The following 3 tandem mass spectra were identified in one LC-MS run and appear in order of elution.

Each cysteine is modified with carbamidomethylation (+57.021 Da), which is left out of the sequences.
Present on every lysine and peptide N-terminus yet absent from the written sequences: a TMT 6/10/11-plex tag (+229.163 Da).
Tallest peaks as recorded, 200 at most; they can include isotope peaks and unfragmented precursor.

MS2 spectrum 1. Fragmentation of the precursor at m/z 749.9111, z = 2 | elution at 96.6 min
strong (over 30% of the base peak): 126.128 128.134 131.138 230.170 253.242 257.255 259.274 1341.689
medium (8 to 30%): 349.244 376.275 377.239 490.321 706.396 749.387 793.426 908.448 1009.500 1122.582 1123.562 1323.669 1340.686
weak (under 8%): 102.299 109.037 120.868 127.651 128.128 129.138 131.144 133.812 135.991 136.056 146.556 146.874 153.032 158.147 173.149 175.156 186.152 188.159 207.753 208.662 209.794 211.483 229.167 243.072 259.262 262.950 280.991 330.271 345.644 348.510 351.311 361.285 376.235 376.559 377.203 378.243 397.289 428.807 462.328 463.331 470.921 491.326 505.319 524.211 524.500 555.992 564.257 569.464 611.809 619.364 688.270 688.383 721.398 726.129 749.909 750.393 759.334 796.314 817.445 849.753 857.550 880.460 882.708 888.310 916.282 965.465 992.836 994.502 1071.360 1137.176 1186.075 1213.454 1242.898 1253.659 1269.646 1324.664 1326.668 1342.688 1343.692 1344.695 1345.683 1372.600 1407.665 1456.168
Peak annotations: 126.128 reporter, 128.128 reporter, 128.134 reporter, 129.138 reporter, 131.138 reporter, 131.144 reporter, 230.170 whole tag, 349.244 a1, 376.275 y1, 377.239 b1, 378.243 b1 isotope, 462.328 a2, 463.331 a2 isotope, 490.321 b2, 491.326 b2 isotope, 505.319 y2, 619.364 y3, 688.383 b4-H2O, 706.396 b4, 749.909 precursor 2+, 793.426 b5, 880.460 b6, 908.448 y6, 994.502 b7, 1009.500 y7, 1122.582 y8
Assignment: FITDSSNEK
Match probability: 99%
Species: Mytilus galloprovincialis

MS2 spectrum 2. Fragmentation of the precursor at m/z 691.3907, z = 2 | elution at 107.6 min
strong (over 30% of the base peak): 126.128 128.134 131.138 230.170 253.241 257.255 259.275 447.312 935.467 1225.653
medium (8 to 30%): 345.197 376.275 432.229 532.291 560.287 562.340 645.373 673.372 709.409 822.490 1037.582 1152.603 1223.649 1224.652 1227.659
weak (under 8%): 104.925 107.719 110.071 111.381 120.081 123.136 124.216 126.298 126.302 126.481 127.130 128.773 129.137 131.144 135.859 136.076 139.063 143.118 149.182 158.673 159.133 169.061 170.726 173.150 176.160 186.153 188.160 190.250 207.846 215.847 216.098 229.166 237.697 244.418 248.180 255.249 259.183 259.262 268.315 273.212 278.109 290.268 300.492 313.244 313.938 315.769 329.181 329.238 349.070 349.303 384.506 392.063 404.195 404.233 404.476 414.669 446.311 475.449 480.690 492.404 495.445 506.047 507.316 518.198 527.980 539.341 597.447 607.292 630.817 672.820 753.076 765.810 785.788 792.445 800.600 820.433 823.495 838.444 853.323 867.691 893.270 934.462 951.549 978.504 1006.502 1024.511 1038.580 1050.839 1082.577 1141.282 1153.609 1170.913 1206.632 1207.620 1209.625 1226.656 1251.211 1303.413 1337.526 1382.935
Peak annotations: 120.081 F immonium, 126.128 reporter, 127.130 reporter, 128.134 reporter, 129.137 reporter, 131.138 reporter, 131.144 reporter, 230.170 whole tag, 329.181 int(SQL), 345.197 b1, 376.275 y1, 404.233 a2, 432.229 b2, 447.312 y2, 532.291 a3, 560.287 b3, 562.340 y3, 645.373 a4, 673.372 b4, 709.409 y4, 792.445 a5, 820.433 b5, 822.490 y5, 823.495 y5 isotope, 935.467 b6, 978.504 a7, 1006.502 b7, 1037.582 y7, 1038.580 y7 isotope
Assignment: DSQLFDAK
Match probability: 99%
Species: Mytilus galloprovincialis

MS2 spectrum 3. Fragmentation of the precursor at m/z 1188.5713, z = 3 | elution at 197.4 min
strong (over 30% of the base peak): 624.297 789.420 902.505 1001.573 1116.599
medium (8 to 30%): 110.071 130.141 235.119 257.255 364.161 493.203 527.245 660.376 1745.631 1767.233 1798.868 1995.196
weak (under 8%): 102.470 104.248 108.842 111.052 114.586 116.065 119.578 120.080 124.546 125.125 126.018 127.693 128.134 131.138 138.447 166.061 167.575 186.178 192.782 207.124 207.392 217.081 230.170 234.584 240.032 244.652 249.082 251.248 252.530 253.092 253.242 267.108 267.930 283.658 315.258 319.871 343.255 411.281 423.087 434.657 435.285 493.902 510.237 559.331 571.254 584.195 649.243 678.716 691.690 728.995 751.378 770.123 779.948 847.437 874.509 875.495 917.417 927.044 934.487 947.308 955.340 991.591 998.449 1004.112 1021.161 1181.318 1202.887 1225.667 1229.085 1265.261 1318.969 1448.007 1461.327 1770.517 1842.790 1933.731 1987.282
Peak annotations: 110.071 H immonium, 120.080 F immonium, 128.134 reporter, 130.141 reporter, 131.138 reporter, 207.124 int(PH-CO), 217.081 int(SE), 230.170 whole tag, 235.119 int(PH), 253.092 int(DH), 267.108 int(HE), 315.258 a1, 343.255 b1, 364.161 int(PHE), 493.203 int(PHEE), 527.245 y4, 559.331 b3, 624.297 y5, 660.376 b4, 789.420 b5, 874.509 a6, 902.505 b6, 1001.573 b7, 1116.599 b8
Assignment: LSETEIVDHSEDFVGSQATNYGAFLPHEEL
Match probability: 90%
Species: Mytilus galloprovincialis

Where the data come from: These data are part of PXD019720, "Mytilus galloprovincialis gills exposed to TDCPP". The biological material was derived from Mytilus galloprovincialis. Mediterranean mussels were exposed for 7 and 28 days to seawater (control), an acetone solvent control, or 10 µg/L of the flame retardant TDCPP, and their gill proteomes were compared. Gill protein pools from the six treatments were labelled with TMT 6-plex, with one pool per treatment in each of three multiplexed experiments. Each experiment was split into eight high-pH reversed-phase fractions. Gill proteins extracted in urea/thiourea/CHAPS, pooled (4 gills), acetone-precipitated, reduced, alkylated, trypsin-digested, TMT6plex-labelled, high-pH reversed-phase fractionated (8 fractions); nanoLC-MS/MS on an LTQ Orbitrap Elite. Experimental condition: run type: fraction series; material: gills; mixed conditions: control, solvent control (acetone) and TDCPP 10 µg/L at 7 and 28 days; extract: high pH reversed-phase peptide fraction; fraction: fraction 4. Protease: trypsin. Spectra were acquired on LTQ Orbitrap Elite.